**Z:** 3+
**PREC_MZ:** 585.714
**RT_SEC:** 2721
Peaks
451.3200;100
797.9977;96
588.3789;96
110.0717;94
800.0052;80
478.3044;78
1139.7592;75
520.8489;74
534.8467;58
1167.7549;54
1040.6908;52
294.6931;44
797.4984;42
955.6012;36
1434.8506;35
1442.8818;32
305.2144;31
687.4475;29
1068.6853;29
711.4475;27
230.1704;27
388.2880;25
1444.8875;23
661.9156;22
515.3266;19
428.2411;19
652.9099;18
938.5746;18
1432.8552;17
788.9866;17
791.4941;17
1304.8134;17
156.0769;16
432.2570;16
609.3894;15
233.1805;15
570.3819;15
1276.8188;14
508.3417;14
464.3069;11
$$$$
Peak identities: 451.3200: y1 +K[TMTpro]; 588.3789: y2 +H; 294.6931: y2 2+; 687.4475: y3 +V; 955.6012: b6; 478.3044: b6 2+; 1068.6853: b7 +I; 534.8467: b7 2+; 1167.7549: b8 +V; 1304.8134: b9 +H; 652.9099: b9 2+; 515.3266: b2-NH3; 711.4475: b4-NH3; 938.5746: b6-NH3; 1040.6908: a7; 1139.7592: a8; 1276.8188: a9; 110.0717: imm H; 305.2144: whole tag
Match: [TMTpro]-ARPVINIVHK[TMTpro] - very likely
Mods: a TMTpro tag on the N-terminus and a TMTpro tag on K10
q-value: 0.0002
Source protein: Integrin alpha-3 (ITGA3, P26006)
Location: 462-471
Taxon: Homo sapiens
Residues the ladder does not order: A1-N6

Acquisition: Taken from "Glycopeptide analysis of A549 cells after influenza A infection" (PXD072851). The sample: organism: Homo sapiens; influenza A virus; strain: A549; material: cells; fraction: F14. Enzymatic digestion was performed using trypsin. Fragmented using HCD.